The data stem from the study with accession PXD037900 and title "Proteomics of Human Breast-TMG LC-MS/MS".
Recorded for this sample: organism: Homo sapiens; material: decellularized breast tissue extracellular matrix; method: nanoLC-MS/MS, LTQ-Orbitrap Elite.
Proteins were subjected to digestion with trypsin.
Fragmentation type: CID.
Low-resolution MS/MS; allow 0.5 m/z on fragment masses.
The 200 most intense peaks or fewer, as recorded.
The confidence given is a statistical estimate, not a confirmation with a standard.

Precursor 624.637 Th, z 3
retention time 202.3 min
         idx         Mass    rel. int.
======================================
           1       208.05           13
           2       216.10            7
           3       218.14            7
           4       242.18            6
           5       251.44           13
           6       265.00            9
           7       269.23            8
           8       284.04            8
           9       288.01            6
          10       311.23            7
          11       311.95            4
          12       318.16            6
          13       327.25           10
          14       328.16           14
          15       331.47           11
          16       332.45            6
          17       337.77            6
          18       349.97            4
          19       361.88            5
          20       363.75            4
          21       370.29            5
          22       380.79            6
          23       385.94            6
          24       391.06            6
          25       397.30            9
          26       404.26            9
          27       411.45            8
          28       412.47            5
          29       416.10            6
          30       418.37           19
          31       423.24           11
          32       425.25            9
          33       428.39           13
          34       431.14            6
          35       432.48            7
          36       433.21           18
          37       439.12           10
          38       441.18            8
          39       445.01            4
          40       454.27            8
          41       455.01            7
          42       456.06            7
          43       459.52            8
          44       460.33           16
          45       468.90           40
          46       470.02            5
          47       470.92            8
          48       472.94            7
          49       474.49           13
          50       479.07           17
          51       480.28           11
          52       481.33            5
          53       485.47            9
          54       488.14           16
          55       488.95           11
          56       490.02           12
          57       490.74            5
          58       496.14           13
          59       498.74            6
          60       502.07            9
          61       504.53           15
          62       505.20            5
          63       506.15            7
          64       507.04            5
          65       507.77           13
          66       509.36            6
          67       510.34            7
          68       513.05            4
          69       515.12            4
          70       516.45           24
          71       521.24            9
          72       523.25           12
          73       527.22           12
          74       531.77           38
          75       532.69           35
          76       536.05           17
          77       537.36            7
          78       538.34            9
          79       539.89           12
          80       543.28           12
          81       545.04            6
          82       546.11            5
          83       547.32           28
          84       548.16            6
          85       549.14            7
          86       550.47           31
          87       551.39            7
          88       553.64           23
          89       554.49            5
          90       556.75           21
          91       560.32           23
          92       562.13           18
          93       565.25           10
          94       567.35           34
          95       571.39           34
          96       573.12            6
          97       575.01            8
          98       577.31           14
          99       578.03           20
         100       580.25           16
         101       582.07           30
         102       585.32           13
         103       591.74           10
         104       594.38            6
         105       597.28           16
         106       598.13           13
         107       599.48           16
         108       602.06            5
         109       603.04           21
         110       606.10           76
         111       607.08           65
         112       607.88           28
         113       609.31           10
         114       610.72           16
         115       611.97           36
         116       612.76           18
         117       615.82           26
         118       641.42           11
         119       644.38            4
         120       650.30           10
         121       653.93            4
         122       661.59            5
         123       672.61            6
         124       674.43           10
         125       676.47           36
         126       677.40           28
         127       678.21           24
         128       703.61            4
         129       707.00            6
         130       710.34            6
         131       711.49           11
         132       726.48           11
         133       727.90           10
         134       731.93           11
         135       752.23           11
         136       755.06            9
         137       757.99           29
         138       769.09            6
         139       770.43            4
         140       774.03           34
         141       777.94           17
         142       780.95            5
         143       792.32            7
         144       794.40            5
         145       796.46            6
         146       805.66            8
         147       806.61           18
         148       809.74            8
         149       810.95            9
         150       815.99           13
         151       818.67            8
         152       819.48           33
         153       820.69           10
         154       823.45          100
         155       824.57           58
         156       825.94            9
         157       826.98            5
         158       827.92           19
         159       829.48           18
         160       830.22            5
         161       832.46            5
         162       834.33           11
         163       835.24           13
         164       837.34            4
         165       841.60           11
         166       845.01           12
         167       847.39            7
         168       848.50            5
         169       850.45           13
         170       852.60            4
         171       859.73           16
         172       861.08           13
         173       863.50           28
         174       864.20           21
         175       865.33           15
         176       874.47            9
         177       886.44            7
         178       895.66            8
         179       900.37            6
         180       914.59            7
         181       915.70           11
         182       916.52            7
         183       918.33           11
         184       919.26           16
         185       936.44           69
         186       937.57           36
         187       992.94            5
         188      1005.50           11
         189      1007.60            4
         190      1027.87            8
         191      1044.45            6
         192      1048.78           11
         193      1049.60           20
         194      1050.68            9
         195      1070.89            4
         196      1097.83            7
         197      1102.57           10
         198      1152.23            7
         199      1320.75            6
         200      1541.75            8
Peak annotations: y2 218.14, y4 418.37, y5 547.32, y6 676.47, y7 823.45, y9 1007.60, y9²⁺ 504.53, y10²⁺ 539.89, b2 216.10, b4 431.14, b5 560.32, b7 794.40, b8²⁺ 433.21, b10 1049.60, b13²⁺ 727.90, b14 1541.75, b15²⁺ 827.92, b16²⁺ 863.50, b8-H2O 847.39, b10-H2O²⁺ 516.45, y8²⁺ or b9²⁺ 468.90, b9 or y8 936.44, y5 M+1 548.16, y7 M+1 824.57, b8-H2O M+1 848.50, b10 M+1 1050.68
Candidate: SQTNESFAALFEESIAK - confident
Theoretical neutral mass: 1870.8949 Da | Precursor neutral mass: 1870.889 Da | Residues the ladder does not order: S1-Q2, T3-N4, S6-F7, A9-L10